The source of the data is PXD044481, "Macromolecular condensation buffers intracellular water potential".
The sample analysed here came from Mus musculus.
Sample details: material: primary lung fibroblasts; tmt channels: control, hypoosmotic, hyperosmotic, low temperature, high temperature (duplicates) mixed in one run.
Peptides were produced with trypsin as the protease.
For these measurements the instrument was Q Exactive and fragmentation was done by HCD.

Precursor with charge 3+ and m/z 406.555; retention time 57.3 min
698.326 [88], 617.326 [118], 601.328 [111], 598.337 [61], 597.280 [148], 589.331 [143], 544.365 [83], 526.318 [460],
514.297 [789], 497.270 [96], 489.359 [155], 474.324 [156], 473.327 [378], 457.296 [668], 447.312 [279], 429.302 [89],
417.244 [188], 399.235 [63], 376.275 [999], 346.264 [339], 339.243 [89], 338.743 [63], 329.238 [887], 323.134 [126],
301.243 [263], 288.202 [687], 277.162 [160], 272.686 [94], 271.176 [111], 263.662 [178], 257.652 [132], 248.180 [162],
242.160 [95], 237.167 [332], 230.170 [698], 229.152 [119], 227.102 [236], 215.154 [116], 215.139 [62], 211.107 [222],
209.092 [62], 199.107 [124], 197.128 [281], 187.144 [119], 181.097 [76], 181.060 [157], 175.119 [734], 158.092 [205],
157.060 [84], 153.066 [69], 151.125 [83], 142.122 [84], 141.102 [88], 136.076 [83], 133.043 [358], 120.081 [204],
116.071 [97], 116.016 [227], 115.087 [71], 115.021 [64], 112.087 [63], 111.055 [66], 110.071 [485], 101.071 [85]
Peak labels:
- y1+ +R, 175.119
- y2+ +L, 288.202
- y3+ +E, 417.244
- y4+ +P, 514.297
- y4++, 257.652
- y5+ +S, 601.328
- b1+ +[+229.1629]-V, 329.238
- b2+ +Q, 457.296
- b3+ +C[+57.0215], 617.326
- y1-NH3+, 158.092
- y2-NH3+, 271.176
- y3-H2O+, 399.235
- y4-NH3+, 497.270
- a1+, 301.243
- a2+, 429.302
- a3+, 589.331
- immonium Q, 101.071
- immonium R-NH3, 112.087
- immonium C(cam), 133.043
- intact tag, 230.170
Match: [+229.1629]-VQC[+57.0215]SPELR
Probability correct: 99%
Modifications: a TMT 6/10/11-plex tag on the N-terminus and carbamidomethylation on C3 | Formula: C48[13C]4H89N14[15N]O16S | Matched intensity: 46% | Neutral mass: 1216.643 Da | Residues whose order the peaks leave open: none